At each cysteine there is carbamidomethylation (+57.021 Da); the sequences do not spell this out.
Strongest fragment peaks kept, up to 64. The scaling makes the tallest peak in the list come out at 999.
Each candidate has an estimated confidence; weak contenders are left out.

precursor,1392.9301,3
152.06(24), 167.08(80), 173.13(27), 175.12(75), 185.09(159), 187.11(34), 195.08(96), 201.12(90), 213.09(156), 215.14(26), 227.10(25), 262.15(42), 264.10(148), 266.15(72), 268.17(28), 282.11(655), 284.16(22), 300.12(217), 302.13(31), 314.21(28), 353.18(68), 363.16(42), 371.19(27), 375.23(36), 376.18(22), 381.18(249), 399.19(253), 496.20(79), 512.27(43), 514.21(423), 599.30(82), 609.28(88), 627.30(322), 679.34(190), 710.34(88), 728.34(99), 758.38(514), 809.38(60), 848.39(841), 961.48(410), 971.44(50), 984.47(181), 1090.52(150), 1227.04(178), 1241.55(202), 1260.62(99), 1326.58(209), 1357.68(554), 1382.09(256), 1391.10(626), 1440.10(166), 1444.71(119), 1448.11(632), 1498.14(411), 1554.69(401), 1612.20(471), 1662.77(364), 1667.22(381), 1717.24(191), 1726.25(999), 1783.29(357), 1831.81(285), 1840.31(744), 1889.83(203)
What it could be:
#1 DPSVDITQDLVDES[Phospho]EEERFDDMSSPGLELPSCELSR - tentative
#2 DPSVDITQDLVDESEEERFDDMS[Phospho]SPGLELPSCELSR - speculative
#3 DPSVDITQDLVDESEEERFDDMSS[Phospho]PGLELPSCELSR - speculative
Protein match: Serine/threonine-protein phosphatase 4 regulatory subunit 3A (PPP4R3A, Q6IN85); Protein's organism: Homo sapiens
Marked peaks (top candidate):
  173.13 int LS-28
  175.12 y1
  185.09 a2
  187.11 int SV
  195.08 b2-18
  201.12 int LS
  213.09 b2
  215.14 int IT
  262.15 y2
  266.15 int PSV-18
  268.17 int PGL
  282.11 b3-18
  284.16 int PSV
  300.12 b3
  302.13 int SVD
  371.19 a4
  375.23 y3
  381.18 b4-18
  399.19 b4
  496.20 b5-18
  512.27 int PSVDI
  514.21 b5
  599.30 a6
  609.28 b6-18
  627.30 b6
  679.34 y12^2+
  710.34 b7-18
  728.34 b7
  848.39 y7
  961.48 y8
  971.44 b9
  1090.52 y9
  1260.62 y11
  1326.58 y23-98^2+
  1357.68 y12
  1391.10 y24-98^2+
  1444.71 y13
  1498.14 y26-98^2+
  1554.69 y27-98^2+
  1612.20 y28-98^2+
  1662.77 y15
  1783.29 y31-98^2+

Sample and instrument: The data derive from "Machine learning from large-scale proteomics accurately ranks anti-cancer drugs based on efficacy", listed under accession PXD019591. Species: Homo sapiens. Conditions of this sample: material: cancer cell line. Cleaved with trypsin. MS used: Q Exactive Plus.